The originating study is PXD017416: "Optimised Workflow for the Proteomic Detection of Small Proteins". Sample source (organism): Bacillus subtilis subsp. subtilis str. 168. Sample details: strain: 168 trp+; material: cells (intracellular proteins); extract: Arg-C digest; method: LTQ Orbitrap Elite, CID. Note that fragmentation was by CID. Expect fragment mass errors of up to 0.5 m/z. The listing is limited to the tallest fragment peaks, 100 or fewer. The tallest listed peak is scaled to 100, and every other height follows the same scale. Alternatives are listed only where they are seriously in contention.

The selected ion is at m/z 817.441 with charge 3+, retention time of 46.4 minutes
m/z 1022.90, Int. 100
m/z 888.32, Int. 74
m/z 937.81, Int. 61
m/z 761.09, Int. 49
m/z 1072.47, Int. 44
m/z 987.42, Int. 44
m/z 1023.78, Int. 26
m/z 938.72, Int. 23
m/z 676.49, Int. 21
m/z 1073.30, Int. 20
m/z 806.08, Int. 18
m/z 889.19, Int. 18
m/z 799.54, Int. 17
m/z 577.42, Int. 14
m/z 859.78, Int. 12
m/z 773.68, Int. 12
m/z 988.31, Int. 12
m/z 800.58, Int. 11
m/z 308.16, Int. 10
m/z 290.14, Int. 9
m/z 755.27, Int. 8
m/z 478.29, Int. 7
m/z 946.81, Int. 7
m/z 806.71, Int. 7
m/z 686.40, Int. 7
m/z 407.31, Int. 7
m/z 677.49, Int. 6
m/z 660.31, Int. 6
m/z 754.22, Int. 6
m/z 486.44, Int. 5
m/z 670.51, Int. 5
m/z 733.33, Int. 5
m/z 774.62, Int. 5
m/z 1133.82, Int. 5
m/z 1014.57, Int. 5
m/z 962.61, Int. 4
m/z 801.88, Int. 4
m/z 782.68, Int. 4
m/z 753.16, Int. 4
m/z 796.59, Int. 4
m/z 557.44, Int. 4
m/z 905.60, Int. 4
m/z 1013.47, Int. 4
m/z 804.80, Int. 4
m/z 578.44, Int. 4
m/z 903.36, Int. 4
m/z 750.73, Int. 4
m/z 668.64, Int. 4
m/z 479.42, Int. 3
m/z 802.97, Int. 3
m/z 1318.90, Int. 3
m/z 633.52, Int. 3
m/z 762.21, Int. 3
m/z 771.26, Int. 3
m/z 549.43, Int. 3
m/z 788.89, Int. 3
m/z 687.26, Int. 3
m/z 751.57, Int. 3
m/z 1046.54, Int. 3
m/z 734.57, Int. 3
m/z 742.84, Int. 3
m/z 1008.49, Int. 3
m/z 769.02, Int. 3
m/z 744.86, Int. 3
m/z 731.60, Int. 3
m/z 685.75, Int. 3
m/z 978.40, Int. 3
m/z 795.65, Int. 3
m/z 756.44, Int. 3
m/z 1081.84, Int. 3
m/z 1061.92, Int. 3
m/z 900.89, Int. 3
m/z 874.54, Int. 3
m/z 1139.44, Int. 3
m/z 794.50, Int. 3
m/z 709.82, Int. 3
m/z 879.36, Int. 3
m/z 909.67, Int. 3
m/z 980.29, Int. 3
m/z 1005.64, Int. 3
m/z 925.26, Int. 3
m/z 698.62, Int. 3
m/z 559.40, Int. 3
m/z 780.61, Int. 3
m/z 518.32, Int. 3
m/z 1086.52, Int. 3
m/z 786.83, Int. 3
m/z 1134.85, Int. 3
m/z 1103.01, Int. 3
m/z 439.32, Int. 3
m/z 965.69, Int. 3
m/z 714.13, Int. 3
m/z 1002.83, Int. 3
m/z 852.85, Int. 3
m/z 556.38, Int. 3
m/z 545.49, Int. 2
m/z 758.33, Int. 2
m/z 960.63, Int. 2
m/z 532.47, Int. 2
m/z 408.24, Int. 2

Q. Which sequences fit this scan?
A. GLHVAVVGATGAVGQQMLKTLEDR 99%

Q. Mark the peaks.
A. 290.14 -> y2, 308.16 -> b3, 407.31 -> b4, 408.24 -> b4 isotope, 478.29 -> b5, 577.42 -> b6, 578.44 -> b6 isotope, 676.49 -> b7, 677.49 -> b7 isotope, 744.86 -> y13++, 761.09 -> y22+++, 773.68 -> y14++, 788.89 -> b17++, 859.78 -> y16++, 874.54 -> y7, 888.32 -> y17++, 905.60 -> b10, 937.81 -> y18++, 962.61 -> b11, 987.42 -> y19++, 1005.64 -> y8, 1022.90 -> y20++, 1072.47 -> y21++